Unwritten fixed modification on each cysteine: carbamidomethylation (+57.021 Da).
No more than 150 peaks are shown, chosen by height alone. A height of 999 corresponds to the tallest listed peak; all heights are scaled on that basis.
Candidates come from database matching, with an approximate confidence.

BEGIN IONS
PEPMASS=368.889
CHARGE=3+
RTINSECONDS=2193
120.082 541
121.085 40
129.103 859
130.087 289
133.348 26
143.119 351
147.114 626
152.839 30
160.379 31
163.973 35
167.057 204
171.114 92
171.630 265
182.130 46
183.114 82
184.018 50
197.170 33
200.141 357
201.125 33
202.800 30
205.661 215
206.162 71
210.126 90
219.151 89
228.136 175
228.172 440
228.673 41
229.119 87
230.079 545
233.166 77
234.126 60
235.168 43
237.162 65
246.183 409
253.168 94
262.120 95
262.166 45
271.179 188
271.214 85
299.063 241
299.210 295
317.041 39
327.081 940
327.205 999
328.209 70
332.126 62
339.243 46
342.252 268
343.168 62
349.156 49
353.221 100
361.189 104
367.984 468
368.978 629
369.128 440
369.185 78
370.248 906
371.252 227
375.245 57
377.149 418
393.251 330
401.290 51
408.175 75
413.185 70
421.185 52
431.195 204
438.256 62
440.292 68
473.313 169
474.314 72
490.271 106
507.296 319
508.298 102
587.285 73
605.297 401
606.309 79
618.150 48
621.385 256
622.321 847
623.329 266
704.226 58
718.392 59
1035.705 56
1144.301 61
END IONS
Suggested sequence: AKAVIDNFVK
Confidence: very high
Bond coverage: 7 of 9; Residues the ladder does not order: A1-K2, V4-I5
Annotated peaks: y1 147.114; y2 246.183; y3 393.251; y4 507.296; y5 622.321; b2 200.141; b3 271.179; y1-H2O 129.103; y1-NH3 130.087; y2-H2O 228.172; y4-NH3 490.271; y5-NH3 605.297; b2-H2O 182.130; b2-NH3 183.114; b3-H2O 253.168; b4-NH3 353.221; b5-H2O++ 233.166; int(KAV) 299.210; int(NFV) 361.189; int(DNF) 377.149; imm. F 120.082; imm. F isotope 121.085; y4 isotope 508.298; y5 isotope 623.329

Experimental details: The specimen is from Homo sapiens. The digest was prepared with trypsin. The experiment used HCD for fragmentation.